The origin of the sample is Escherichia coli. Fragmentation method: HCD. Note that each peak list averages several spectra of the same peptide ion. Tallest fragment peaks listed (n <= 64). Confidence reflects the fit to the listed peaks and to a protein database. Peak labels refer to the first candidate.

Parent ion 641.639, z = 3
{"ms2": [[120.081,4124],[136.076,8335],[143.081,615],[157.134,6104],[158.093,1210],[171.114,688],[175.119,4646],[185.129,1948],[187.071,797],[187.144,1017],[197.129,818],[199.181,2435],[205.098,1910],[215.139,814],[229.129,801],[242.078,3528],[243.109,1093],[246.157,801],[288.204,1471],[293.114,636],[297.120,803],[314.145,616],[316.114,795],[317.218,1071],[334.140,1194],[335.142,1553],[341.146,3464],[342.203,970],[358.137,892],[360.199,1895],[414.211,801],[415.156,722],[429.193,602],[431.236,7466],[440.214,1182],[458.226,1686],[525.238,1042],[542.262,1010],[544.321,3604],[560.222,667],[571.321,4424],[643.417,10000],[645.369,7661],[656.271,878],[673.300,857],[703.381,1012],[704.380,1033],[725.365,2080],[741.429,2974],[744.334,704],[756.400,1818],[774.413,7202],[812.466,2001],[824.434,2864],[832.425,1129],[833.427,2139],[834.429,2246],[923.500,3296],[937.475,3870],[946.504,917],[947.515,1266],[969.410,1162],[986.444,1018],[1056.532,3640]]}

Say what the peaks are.
y1 175.119
y2 246.157
y3 360.199
y4 431.236
y5 544.321
y6 645.369
y7 774.413
y8 937.475
b2 185.129
b6 542.262
b7 673.300
b8 744.334
b10 986.444
y1-NH3 158.093
y2-NH3 229.129
y4-NH3 414.211
y7-H2O 756.400
b7-NH3 656.271
b10-NH3 969.410
a2 157.134
internal-IG 171.114
internal-TL-CO 187.144
internal-TL-H2O 197.129
internal-TL 215.139
internal-NQ 243.109
internal-YE 293.114
internal-ANQ 314.145
internal-GDNA 358.137
Imm-Y 136.076

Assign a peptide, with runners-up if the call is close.
AIGDNAMANQYETLANAR, 99%

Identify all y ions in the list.
y1, y2, y3, y4, y5, y6, y7 and y8.

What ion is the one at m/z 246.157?
Peak m/z 246.157 -> y2: the last 2 residues (AR), charge 1+.

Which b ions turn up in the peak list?
b2, b6, b7, b8 and b10.